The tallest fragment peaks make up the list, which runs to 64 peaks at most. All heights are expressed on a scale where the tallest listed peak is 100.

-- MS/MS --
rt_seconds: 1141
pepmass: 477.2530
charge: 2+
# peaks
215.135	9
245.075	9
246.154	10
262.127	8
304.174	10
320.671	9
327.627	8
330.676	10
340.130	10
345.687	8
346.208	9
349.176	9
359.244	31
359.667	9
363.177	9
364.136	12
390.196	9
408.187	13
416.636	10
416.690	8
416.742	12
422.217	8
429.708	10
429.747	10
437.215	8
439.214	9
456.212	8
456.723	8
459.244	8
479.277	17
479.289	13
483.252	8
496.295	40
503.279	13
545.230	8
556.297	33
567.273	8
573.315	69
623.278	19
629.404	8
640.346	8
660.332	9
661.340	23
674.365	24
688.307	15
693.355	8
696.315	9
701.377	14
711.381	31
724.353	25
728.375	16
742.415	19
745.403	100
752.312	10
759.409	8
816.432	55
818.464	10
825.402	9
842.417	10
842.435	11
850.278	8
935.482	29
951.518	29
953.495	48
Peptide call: HAATPMLGR (confidence 99%)
Mods: none; Intensity explained: 36%; Bond coverage: 5 of 8; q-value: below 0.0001; Protein match: 3-carboxy-cis,cis-muconate cycloisomerase (CCNA_02493, A0A0H3CC92); Precursor neutral mass: 952.491 Da
Interpreted peaks:
- 573.315: y5
- 674.365: y6
- 745.403: y7
- 816.432: y8
- 390.196: b8^2
- 459.244: y4-NH3
- 556.297: y5-NH3
- 728.375: y7-NH3
- 262.127: b3-H2O
- 363.177: b4-H2O
- 953.495: parent

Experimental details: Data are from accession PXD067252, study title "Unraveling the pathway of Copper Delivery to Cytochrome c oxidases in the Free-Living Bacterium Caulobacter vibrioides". Species of origin: Caulobacter vibrioides NA1000. The sample: strain: NA1000; material: whole cells. The peptides come from proteins digested with trypsin. The data come from timsTOF Pro.